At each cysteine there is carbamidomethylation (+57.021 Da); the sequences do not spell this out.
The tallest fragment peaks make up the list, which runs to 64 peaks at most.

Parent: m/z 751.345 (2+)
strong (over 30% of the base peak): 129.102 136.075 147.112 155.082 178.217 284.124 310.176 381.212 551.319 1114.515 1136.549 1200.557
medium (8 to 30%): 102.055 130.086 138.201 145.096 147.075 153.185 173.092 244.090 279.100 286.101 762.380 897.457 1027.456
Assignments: 147.112 (y1), 310.176 (y2), 381.212 (y3), 551.319 (y5), 897.457 (y8), 1200.557 (y11), 173.092 (b2), 129.102 (y1-H2O), 130.086 (y1-NH3), 1136.549 (y11-CH4SO), 155.082 (b2-H2O), 284.124 (b3-H2O), 145.096 (a2), 102.055 (immonium E), 136.075 (immonium Y)
Ranking:
* ATESSEM[Oxidation]AQGLAYK (almost certain, 99%)
Calculated monoisotopic mass: 1500.6766 Da; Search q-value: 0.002; Precursor neutral mass: 1500.675 Da; Cleavage: one end was not made by the enzyme; Residues the ladder does not order: A1-T2, S4-E6, M7-Q9, G10-L11

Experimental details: The sample: run type: standard; material: synthetic tryptic peptide pool. Mass spectrometer Orbitrap Fusion ETD, fragmentation HCD. Source: synthetic peptides.